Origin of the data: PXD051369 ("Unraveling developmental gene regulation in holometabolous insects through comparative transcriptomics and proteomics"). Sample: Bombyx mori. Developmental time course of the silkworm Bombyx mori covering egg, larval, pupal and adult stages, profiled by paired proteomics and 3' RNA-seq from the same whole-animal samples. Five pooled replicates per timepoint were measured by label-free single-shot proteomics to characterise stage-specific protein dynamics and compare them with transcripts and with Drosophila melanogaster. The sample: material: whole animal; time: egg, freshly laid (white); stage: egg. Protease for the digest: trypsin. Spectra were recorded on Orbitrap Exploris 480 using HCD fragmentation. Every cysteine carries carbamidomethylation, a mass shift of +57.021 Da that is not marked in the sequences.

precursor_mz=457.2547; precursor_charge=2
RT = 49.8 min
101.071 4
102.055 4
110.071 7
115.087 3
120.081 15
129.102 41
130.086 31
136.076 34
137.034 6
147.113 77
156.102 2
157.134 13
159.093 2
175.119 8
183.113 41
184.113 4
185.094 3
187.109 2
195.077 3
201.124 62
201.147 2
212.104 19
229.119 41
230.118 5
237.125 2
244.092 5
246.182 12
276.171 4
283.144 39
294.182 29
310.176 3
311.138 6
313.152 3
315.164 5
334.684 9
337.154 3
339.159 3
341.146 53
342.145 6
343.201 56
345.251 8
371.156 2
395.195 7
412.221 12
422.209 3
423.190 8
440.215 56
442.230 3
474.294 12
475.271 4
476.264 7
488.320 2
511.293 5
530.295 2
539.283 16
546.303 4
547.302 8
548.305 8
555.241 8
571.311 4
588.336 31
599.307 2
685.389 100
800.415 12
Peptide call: LDPNEVVK
Match probability: 99%
Chemical formula: C40H68N10O14; Precursor mass error: +3.5 ppm; Matched intensity: 68%; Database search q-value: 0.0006
Labelled peaks:
101.071 4 "unknown"
102.055 4 "immonium E"
110.071 7 "unknown"
115.087 3 "unknown"
120.081 15 "unknown"
129.102 41 "y1-H2O"
130.086 31 "y1-NH3"
136.076 34 "unknown"
137.034 6 "unknown"
147.113 77 "y1"
156.102 2 "unknown"
157.134 13 "unknown"
159.093 2 "unknown"
175.119 8 "unknown"
183.113 41 "unknown"
184.113 4 "unknown"
185.094 3 "unknown"
187.109 2 "unknown"
195.077 3 "unknown"
201.124 62 "a2"
201.147 2 "unknown"
212.104 19 "internal-PN"
229.119 41 "b2"
230.118 5 "unknown"
237.125 2 "unknown"
244.092 5 "internal-NE"
246.182 12 "y2"
276.171 4 "unknown"
283.144 39 "unknown"
294.182 29 "unknown"
310.176 3 "unknown"
311.138 6 "unknown"
313.152 3 "unknown"
315.164 5 "unknown"
334.684 9 "y6-NH3^2+"
337.154 3 "unknown"
339.159 3 "unknown"
341.146 53 "internal-PNE"
342.145 6 "unknown"
343.201 56 "y6^2+"
345.251 8 "y3"
371.156 2 "unknown"
395.195 7 "unknown"
412.221 12 "a4"
422.209 3 "b4-H2O"
423.190 8 "b4-NH3"
440.215 56 "b4"
442.230 3 "internal-NEVV"
474.294 12 "y4"
475.271 4 "unknown"
476.264 7 "unknown"
488.320 2 "unknown"
511.293 5 "unknown"
530.295 2 "unknown"
539.283 16 "internal-PNEVV"
546.303 4 "unknown"
547.302 8 "unknown"
548.305 8 "unknown"
555.241 8 "unknown"
571.311 4 "y5-NH3"
588.336 31 "y5"
599.307 2 "unknown"
685.389 100 "y6"
800.415 12 "y7"